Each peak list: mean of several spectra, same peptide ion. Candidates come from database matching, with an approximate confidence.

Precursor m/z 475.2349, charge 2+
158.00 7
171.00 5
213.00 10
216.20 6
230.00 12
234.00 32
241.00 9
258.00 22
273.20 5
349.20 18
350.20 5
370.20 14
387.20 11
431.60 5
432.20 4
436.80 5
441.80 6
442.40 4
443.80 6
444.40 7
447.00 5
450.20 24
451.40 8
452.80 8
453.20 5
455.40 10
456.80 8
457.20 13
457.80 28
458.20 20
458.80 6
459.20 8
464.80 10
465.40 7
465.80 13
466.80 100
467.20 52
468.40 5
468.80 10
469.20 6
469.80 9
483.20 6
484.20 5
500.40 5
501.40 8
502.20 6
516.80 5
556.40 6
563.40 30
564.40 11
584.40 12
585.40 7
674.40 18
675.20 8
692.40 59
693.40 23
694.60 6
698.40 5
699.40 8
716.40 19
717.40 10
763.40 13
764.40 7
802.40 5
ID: WAELTDSK, 99%
Modified residues: none | Chemical formula: C42H64N10O15 | Calculated monoisotopic mass: 948.4553 Da | Share of listed intensity explained: 46% | Order taken from the database: S7-K8
Ion assignments: 692.40 = y6, 467.20 = parent-NH3++, 234.00 = y2, 563.40 = y5, 450.20 = y4, 693.40 = y6 isotope, 258.00 = b2, 716.40 = b6, 674.40 = y6-H2O, 349.20 = y3, 763.40 = y7, 564.40 = y5 isotope, 387.20 = b3, 717.40 = b6 isotope, 451.40 = y4 isotope, 764.40 = y7 isotope, 216.20 = y2-H2O, 350.20 = y3 isotope, 698.40 = b6-H2O, 500.40 = b4, 432.20 = y4-H2O

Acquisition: Species of origin: Danio rerio. Fragmentation used: CID. The fragment scans are low resolution (about ±0.5 m/z).